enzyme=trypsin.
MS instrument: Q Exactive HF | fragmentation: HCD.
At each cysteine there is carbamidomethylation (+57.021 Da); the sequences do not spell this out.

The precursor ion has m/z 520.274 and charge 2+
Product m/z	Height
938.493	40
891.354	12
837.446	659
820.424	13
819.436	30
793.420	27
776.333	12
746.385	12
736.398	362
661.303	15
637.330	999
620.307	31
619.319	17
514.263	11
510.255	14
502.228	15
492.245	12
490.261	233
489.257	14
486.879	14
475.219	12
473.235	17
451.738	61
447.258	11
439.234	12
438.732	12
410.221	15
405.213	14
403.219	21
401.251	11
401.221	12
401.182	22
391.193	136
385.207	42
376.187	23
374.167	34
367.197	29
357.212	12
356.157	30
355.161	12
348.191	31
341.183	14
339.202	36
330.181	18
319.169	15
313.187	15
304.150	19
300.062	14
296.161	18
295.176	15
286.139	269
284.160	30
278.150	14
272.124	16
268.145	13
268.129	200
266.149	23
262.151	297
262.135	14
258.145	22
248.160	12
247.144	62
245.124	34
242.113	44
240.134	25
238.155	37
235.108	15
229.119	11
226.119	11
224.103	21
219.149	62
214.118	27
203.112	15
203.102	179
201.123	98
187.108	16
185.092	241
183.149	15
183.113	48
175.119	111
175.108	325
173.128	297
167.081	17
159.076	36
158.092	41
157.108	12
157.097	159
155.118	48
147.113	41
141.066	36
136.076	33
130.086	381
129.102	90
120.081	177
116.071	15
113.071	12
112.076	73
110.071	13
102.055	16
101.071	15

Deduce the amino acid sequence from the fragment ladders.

The precursor appears at m/z 520.274 with charge 2+; its neutral mass is 1038.533 Da.

y series read C-terminus first; origin at water plus a proton (19.018):
y1 175.119: +156.101 = R
y2 262.151: +87.032 = S
y3 391.193: +129.042 = E
y4 490.261: +99.068 = V
y5 637.330: +147.069 = F
y6 736.398: +99.068 = V
y7 837.446: +101.048 = T
y8 938.493: +101.047 = T
From the final y ion to the whole peptide (MH+): 101.05 = T

b ladder (N-terminus first), start = proton (1.007):
b2 203.102: +202.095 = a gap, perhaps A + M, or T + T
b3 304.150: +101.048 = T
b4 403.219: +99.069 = V

The matched peptide reads TTTVFVESR and has a calculated mass of 1038.535 Da.

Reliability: very strong
Interpreted peaks: 175.119 y(1) +R, 262.151 y(2) +S, 391.193 y(3) +E, 490.261 y(4) +V, 637.330 y(5) +F, 319.169 y(5) 2+, 736.398 y(6) +V, 837.446 y(7) +T, 938.493 y(8) +T, 203.102 b(2) +TT, 304.150 b(3) +T, 403.219 b(4) +V, 157.108 y(1)-H2O, 158.092 y(1)-NH3, 245.124 y(2)-NH3, 374.167 y(3)-NH3, 473.235 y(4)-NH3, 619.319 y(5)-H2O, 620.307 y(5)-NH3, 819.436 y(7)-H2O, 820.424 y(7)-NH3, 410.221 y(7)-H2O 2+, 185.092 b(2)-H2O, 286.139 b(3)-H2O, 385.207 b(4)-H2O, 175.108 a(2), 173.128 int TV-CO, 183.113 int TV-H2O, 201.123 int TV, 219.149 int VF-CO, 229.119 int VE, 247.144 int VF, 330.181 int TVF-H2O, 348.191 int TVF, 376.187 int FVE, 447.258 int TVFV, 102.055 imm(E), 120.081 imm(F)